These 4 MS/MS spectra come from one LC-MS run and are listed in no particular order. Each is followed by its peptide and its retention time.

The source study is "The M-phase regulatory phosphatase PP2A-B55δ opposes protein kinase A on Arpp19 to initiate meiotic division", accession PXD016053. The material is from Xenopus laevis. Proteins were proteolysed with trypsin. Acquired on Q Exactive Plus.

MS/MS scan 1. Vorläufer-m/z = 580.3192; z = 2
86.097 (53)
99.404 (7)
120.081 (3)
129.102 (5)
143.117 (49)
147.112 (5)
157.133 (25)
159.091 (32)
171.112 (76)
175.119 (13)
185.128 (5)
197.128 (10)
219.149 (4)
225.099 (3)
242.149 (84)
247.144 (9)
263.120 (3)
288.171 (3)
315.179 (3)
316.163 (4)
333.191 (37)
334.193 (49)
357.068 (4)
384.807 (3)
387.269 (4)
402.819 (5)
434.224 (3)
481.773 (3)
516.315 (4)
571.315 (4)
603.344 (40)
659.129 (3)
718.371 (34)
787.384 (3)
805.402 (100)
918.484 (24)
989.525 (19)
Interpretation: GLALSN[Deamidated]SEVIR
Certainty: near certain, 99%
Fragment ions: y1 (175.119), y3 (387.269), y4 (516.315), y5 (603.344), y6 (718.371), y7 (805.402), y8 (918.484), y9 (989.525), b2 (171.112), b3 (242.149), y7-H2O (787.384), a2 (143.117), precursor-H2O++ (571.315), internal LA-CO (157.133), internal LA (185.128), imm L/I (86.097)
Recorded at 38.3 min

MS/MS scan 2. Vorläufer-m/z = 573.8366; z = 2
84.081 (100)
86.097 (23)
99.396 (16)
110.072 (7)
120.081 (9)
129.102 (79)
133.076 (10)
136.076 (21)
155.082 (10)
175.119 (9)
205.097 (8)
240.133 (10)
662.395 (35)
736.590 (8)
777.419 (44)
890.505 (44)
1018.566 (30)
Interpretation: KQIN[Deamidated]NIFLR
Certainty: near certain, 98%
Fragment ions: y1 (175.119), y5 (662.395), y6 (777.419), y7 (890.505), y8 (1018.566), b2-NH3 (240.133), imm K-NH3 (84.081), imm L/I (86.097), imm F (120.081)
Recorded at 32.1 min

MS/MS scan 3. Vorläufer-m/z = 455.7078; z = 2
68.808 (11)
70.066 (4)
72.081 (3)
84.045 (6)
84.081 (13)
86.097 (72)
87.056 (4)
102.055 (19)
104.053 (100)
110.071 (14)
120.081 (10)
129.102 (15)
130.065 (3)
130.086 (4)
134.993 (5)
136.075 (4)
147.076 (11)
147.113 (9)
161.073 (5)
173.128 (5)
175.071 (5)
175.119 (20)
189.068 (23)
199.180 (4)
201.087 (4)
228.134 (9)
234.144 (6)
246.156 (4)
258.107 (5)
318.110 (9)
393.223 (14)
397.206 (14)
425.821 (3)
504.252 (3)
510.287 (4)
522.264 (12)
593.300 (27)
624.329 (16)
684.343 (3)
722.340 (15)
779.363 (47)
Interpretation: MGEAEFAR
Certainty: near certain, 99%
Fragment ions: y1 (175.119), y2 (246.156), y3 (393.223), y4 (522.264), y5 (593.300), y6 (722.340), y7 (779.363), b2 (189.068), b3 (318.110), y4-H2O (504.252), a2 (161.073), internal EA (201.087), internal GEA (258.107), imm E-H2O (84.045), imm E (102.055), imm M (104.053), imm F (120.081)
Recorded at 31.6 min

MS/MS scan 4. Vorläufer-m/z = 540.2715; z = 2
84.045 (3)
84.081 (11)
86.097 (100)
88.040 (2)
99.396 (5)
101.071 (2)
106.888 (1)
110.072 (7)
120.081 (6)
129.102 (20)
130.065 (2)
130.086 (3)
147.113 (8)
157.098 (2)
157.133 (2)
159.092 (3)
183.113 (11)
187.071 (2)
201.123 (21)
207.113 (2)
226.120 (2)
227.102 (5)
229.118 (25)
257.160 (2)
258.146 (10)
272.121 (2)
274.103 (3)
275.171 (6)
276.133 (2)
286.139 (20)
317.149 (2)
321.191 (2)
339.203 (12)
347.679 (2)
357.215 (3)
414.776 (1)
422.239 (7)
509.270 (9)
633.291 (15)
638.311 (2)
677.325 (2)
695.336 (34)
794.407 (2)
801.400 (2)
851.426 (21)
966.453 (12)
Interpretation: LN[Deamidated]GVGESFQK
Certainty: near certain, 99%
Fragment ions: y1 (147.113), y2 (275.171), y3 (422.239), y4 (509.270), y5 (638.311), y6 (695.336), y7 (794.407), y8 (851.426), y9 (966.453), b2 (229.118), b3 (286.139), y1-H2O (129.102), y1-NH3 (130.086), y2-H2O (257.160), y6-H2O (677.325), a2 (201.123), a3 (258.146), internal GV (157.098), internal GE (187.071), internal GES (274.103), internal FQ (276.133), imm E-H2O (84.045), imm K-NH3 (84.081), imm L/I (86.097), imm Q (101.071), imm F (120.081)
Recorded at 37.0 min